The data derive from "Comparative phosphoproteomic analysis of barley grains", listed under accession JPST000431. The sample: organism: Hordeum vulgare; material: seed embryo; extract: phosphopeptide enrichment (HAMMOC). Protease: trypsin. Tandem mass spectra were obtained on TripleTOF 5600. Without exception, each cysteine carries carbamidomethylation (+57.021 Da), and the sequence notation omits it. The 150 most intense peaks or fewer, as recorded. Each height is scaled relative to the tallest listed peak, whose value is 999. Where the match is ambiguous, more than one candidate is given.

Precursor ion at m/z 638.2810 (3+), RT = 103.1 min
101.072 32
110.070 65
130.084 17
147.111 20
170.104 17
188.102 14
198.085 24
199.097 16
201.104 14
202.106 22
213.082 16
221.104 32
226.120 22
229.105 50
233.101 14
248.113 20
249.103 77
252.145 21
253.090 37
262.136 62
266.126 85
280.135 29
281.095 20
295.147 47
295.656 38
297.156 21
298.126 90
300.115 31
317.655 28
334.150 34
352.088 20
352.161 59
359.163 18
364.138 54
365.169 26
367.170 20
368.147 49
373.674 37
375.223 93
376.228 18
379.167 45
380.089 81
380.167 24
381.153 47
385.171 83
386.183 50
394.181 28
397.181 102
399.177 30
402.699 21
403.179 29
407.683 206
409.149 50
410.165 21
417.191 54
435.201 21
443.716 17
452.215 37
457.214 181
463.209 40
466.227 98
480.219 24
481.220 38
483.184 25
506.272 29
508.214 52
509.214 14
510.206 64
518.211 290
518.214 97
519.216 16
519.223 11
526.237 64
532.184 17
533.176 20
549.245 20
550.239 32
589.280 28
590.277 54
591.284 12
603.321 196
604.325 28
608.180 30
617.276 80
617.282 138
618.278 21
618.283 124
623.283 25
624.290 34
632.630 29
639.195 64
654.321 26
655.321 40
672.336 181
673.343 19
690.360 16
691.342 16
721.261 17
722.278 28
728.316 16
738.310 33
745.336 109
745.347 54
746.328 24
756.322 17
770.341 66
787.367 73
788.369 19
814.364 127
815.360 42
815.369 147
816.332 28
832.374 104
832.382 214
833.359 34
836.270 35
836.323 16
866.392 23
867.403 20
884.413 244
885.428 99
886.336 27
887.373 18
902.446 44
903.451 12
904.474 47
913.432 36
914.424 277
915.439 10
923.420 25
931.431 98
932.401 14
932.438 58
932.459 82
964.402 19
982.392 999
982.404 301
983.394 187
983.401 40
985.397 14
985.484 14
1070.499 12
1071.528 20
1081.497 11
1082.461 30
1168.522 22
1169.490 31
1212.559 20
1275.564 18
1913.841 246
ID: HQHDVQSVPDS[Phospho]PMLDK (confident, 99%)
Formula: C77H122N23O30PS | Error: +1.3 ppm | Intensity explained: 54% | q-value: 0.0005 | Residues the ladder does not order: H1-Q2, P9-S11
Interpreted peaks:
| m/z | ion |
|---|---|
| 101.072 | imm(Q) |
| 110.070 | imm(H) |
| 130.084 | y1-NH3 |
| 147.111 | y1 |
| 248.113 | b2-H2O |
| 249.103 | b2-NH3 |
| 253.090 | internal-HD |
| 262.136 | y2 |
| 266.126 | b2 |
| 352.161 | internal-HDV |
| 375.223 | y3 |
| 376.228 | y3 iso1 |
| 381.153 | internal-QHD |
| 385.171 | b3-H2O |
| 394.181 | y7-H3PO4^2 |
| 403.179 | b3 |
| 407.683 | b7-H2O^2 |
| 457.214 | b8-H2O^2 |
| 466.227 | b8^2 |
| 480.219 | internal-QHDV |
| 483.184 | y8-NH3^2 |
| 506.272 | y4 |
| 518.211 | b4 |
| 519.216 | b4 iso1 |
| 589.280 | a5 |
| 603.321 | y5 |
| 604.325 | y5 iso1 |
| 608.180 | internal-PDS[Phospho]PM |
| 617.276 | b5 |
| 618.278 | b5 iso1 |
| 672.336 | y6-H3PO4 |
| 673.343 | y6-H3PO4 iso1 |
| 721.261 | internal-PDS[Phospho]PML |
| 728.316 | b6-NH3 |
| 745.336 | b6 |
| 787.367 | y7-H3PO4 |
| 788.369 | y7-H3PO4 iso1 |
| 814.364 | b7-H2O |
| 815.360 | b7-H2O iso1 |
| 815.369 | y14-H2O^2 |
| 832.374 | b7 |
| 884.413 | y8-H3PO4 |
| 913.432 | b8-H2O |
| 914.424 | b8-NH3 |
| 931.431 | b8 |
| 932.438 | b8 iso1 |
| 964.402 | y8-H2O |
| 982.392 | y8 |
| 983.394 | y8 iso1 |
| 983.401 | y8 iso1 |
| 1070.499 | y10-H3PO4 |
| 1212.559 | b11-H3PO4 |